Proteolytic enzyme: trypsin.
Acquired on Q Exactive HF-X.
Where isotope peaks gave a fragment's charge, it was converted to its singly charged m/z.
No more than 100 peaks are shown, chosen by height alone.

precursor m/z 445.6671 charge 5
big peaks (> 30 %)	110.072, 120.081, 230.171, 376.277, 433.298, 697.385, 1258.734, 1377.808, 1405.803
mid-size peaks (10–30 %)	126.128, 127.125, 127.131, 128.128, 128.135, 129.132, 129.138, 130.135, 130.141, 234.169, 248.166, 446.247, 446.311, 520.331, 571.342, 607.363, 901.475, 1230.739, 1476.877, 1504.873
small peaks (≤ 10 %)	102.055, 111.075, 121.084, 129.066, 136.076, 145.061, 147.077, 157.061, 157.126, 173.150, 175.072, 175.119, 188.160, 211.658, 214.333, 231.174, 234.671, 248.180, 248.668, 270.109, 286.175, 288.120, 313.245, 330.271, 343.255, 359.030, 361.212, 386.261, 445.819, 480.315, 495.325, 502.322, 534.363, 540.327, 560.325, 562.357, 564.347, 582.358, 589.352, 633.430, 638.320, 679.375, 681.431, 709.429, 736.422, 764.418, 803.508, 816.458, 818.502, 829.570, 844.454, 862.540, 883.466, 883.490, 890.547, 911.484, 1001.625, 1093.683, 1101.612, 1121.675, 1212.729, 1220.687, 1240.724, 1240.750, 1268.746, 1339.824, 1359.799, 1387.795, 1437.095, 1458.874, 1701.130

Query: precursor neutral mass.
Evaluating 5 × (m/z − 1.00728) gives 2223.299 Da.

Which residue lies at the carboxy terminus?
K (lysine).

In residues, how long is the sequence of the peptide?
14 residues.

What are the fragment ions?
110.07 (Imm-H) | 111.08 (Imm-H M+1) | 120.08 (Imm-F) | 121.08 (Imm-F M+1) | 126.13 (tag reporter) | 127.13 (tag reporter) | 127.13 (tag reporter) | 128.13 (tag reporter) | 128.14 (tag reporter) | 129.13 (tag reporter) | 129.14 (tag reporter) | 130.14 (tag reporter) | 130.14 (tag reporter) | 145.06 (internal SG) | 147.08 (internal SS-CO) | 157.06 (internal SS-H2O) | 175.07 (internal SS) | 230.17 (intact tag) | 231.17 (intact tag M+1) | 248.17 (b2²⁺) | 248.67 (b2²⁺ M+1) | 376.28 (y1) | 433.30 (y2) | 495.33 (b2) | 502.32 (y3-H2O) | 520.33 (y3) | 560.33 (internal K(tmt)SD) | 562.36 (internal FGK(tmt)) | 564.35 (b3-H2O) | 582.36 (b3) | 589.35 (y4-H2O) | 607.36 (y4) | 679.38 (b4-H2O) | 697.39 (b4) | 709.43 (internal FGK(tmt)F) | 816.46 (a5) | 844.45 (b5) | 883.47 (b6-H2O) | 901.48 (b6) | 1230.74 (a7) | 1240.72 (b7-H2O) | 1258.73 (b7) | 1377.81 (a8) | 1387.80 (b8-H2O) | 1405.80 (b8) | 1476.88 (a9) | 1504.87 (b9)

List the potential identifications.
HK(tmt)SDFGK(tmt)FVLSSGK(tmt) (99%)